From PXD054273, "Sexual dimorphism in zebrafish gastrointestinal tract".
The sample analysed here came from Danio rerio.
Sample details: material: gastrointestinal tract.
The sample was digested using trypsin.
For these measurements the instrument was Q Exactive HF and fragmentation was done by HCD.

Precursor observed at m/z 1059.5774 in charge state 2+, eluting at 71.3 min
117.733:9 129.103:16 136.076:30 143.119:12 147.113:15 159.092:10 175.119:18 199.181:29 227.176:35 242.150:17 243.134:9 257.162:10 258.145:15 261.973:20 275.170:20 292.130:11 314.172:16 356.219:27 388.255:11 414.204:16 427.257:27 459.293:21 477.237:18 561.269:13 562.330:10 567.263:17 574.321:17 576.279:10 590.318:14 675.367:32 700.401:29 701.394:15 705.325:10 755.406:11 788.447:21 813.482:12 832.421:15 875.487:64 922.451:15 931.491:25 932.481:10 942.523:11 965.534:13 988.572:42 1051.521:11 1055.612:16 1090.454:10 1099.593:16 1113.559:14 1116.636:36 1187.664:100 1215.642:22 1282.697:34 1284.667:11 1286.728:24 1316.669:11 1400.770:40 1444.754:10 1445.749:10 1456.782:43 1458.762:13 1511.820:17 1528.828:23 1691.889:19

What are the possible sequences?
ILEAYQNVAQLSLTDAIQK
Assignment confidence: 0.99
Other candidates: -

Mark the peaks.
147.113,y(1)
275.170,y(2)
388.255,y(3)
459.293,y(4)
574.321,y(5)
675.367,y(6)
788.447,y(7)
875.487,y(8)
988.572,y(9)
1116.636,y(10)
1187.664,y(11)
1286.728,y(12)
1400.770,y(13)
1528.828,y(14)
1691.889,y(15)
227.176,b(2)
356.219,b(3)
427.257,b(4)
590.318,b(5)
832.421,b(7)
931.491,b(8)
129.103,y(1)-H2O
257.162,y(2)-H2O
258.145,y(2)-NH3
1099.593,y(10)-NH3
1511.820,y(14)-NH3
1113.559,b(10)-NH3
199.181,a(2)
242.150,int. QL
243.134,int. LE
292.130,int. YQ
314.172,int. LEA
477.237,int. LEAY
136.076,Imm-Y

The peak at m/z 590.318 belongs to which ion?
m/z 590.318 = b(5); the first 5 residues (ILEAY), charge 1+.